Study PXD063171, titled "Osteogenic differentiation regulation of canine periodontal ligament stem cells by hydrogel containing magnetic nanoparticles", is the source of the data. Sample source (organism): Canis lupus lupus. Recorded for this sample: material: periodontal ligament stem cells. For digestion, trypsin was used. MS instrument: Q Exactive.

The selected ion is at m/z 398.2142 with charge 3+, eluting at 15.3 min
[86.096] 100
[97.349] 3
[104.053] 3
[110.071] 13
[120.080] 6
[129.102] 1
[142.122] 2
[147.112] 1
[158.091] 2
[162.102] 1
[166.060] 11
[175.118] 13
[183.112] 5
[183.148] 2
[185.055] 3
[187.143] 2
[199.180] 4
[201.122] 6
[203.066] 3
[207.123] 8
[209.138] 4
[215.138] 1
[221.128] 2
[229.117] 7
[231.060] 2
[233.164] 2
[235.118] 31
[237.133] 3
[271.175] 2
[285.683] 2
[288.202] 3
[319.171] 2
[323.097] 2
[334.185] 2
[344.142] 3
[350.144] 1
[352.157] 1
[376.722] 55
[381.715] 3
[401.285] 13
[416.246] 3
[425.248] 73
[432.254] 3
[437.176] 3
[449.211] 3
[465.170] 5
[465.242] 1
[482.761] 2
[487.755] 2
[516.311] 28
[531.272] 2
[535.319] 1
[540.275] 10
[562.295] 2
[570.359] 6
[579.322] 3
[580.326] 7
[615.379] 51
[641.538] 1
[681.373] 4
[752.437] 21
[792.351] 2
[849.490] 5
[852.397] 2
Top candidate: LDDPHVDIIR
Reliability: 0.99
Chemical formula: C52H85N15O17 | Precursor mass error: -3.4 ppm | Share of listed intensity explained: 84% | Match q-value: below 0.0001 | Observed mass: 1191.621 Da
Ions assigned: 175.118: y1, 288.202: y2, 401.285: y3, 516.311: y4, 615.379: y5, 752.437: y6, 376.722: y6++, 849.490: y7, 425.248: y7++, 482.761: y8++, 540.275: y9++, 229.117: b2, 344.142: b3, 792.351: b7, 158.091: y1-NH3, 271.175: y2-NH3, 416.246: y7-H2O++, 531.272: y9-H2O++, 201.122: a2, 203.066: int(DD-CO), 207.123: int(PH-CO), 209.138: int(HV-CO), 231.060: int(DD), 235.118: int(PH), 237.133: int(HV), 334.185: int(PHV), 350.144: int(DPH), 352.157: int(HVD), 449.211: int(DPHV), 465.170: int(DDPH), 465.242: int(HVDI), 562.295: int(PHVDI), 86.096: Imm-L/I, 110.071: Imm-H